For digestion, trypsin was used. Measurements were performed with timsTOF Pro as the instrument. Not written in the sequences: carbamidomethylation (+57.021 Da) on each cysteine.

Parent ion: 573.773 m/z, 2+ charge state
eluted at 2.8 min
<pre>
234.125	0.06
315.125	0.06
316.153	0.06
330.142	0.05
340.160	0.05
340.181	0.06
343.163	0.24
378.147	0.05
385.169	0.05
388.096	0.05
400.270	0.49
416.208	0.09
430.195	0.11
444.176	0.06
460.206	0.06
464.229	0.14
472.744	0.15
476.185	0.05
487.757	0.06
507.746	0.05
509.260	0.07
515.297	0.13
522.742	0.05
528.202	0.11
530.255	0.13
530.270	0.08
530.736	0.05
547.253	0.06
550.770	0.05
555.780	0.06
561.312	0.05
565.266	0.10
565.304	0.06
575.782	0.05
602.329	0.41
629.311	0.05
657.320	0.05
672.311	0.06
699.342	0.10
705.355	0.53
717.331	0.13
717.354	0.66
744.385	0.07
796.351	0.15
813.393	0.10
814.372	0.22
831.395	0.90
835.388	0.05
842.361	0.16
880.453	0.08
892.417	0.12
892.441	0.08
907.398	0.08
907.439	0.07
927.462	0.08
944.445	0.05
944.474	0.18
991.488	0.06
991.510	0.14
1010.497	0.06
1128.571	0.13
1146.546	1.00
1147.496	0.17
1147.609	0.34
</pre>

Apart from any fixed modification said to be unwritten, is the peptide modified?
No, none.

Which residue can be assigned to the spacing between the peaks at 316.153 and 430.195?
A gap of 114.042 fits asparagine (N), residue mass 114.043.

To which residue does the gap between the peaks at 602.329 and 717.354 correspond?
Subtraction gives 115.025, which matches the residue mass of aspartate (D) (115.027).

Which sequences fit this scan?
  SDLNDSDPKR: 99%

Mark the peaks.
b3 316.153, internal-DLN 343.163, y3 400.270, y7++ 416.208, b4 430.195, y8-NH3++ 464.229, y8++ 472.744, y4 515.297, b5-NH3 528.202, y9++ 530.255, p-NH3++ 565.266, y5 602.329, y6-H2O 699.342, y6 717.354, y7-H2O 813.393, y7-NH3 814.372, y7 831.395, y8-NH3 927.462, y8 944.474, p 1146.546

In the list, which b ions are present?
b3 and b4.

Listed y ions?
y3, y4, y5, y6, y7, y8 and y9.